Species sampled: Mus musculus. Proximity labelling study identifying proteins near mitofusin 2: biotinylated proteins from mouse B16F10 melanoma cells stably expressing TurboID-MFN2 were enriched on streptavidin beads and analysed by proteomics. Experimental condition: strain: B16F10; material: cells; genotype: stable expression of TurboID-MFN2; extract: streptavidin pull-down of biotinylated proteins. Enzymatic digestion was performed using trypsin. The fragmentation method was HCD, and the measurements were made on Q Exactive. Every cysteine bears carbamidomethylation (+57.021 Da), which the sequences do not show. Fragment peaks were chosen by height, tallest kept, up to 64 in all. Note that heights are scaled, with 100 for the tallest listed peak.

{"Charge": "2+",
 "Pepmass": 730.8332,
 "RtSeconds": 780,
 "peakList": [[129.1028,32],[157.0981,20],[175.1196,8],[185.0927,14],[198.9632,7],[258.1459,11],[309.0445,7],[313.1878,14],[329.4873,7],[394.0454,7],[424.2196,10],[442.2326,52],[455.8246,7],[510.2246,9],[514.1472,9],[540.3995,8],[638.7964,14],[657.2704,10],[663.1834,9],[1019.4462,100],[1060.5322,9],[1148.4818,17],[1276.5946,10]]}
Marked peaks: [(1019.45, "y11"), (442.23, "b4"), (157.10, "a2"), (1148.48, "y12"), (313.19, "b3"), (185.09, "b2"), (638.80, "y13++"), (258.15, "internal-KE"), (1276.59, "y13"), (424.22, "b4-H2O"), (510.22, "y11++"), (175.12, "y1")]
What it could be:
1. SPKEPGEGGGTSSDR [good, 90%]
Calculated monoisotopic mass: 1459.6539 Da
Share of listed intensity explained: 71%
From protein: Rab11 family-interacting protein 1 (Rab11fip1, Q9D620)
Location: 366-380
Organism: Mus musculus
Precursor neutral mass: 1459.652 Da